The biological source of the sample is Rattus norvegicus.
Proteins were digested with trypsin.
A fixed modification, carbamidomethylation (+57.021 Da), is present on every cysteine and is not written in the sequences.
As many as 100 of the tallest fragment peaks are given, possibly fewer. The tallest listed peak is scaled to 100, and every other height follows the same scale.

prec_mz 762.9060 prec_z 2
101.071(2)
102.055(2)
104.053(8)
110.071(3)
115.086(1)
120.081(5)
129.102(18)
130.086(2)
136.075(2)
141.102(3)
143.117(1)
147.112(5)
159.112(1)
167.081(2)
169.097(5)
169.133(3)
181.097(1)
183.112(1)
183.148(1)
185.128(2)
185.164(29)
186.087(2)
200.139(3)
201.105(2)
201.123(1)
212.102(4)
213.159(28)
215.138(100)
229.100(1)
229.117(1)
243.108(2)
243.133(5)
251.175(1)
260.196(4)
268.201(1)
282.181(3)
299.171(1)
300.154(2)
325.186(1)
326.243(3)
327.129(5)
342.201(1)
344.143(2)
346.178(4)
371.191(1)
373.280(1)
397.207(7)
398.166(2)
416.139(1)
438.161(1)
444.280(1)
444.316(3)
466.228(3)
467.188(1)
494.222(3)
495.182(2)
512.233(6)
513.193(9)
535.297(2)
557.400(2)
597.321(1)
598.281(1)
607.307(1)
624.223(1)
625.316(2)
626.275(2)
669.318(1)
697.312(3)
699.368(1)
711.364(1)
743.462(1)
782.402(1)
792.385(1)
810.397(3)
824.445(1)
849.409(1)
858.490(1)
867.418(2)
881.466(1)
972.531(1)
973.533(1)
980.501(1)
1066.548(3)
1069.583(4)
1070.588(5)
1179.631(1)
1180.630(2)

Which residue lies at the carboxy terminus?
V, that is, valine.

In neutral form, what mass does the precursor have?
1523.797 Da [(m/z − 1.00728) × 2].

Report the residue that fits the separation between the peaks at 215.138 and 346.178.
The step is 131.040; methionine (M) has residue mass 131.040 and matches it.

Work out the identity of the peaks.
| m/z | ion |
|---|---|
| 215.138 | y2 +PV |
| 346.178 | y3 +M |
| 200.139 | b2 +AK |
| 711.364 | b7 |
| 824.445 | b8 +L |
| 881.466 | b9 +G |
| 1066.548 | b11 +QG |
| 1179.631 | b12 +L |
| 183.112 | b2-NH3 |
| 243.108 | int(GQG) |
| 282.181 | int(PAL) |
| 299.171 | int(LGQ) |
| 300.154 | int(ALD) |
| 344.143 | int(LDD) |
| 397.207 | int(PALD) |
| 512.233 | int(PALDD) |
| 625.316 | int(PALDDL) |
| 101.071 | Q immonium |
| 104.053 | M immonium |
| 1180.630 | b12 iso1 |

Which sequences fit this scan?
AKPALDDLGQGLMPV
Estimated confidence: 0.99

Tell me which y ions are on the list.
y2 and y3.

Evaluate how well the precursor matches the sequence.
The calculated m/z comes out at 762.9082, for an error of -2.8 ppm.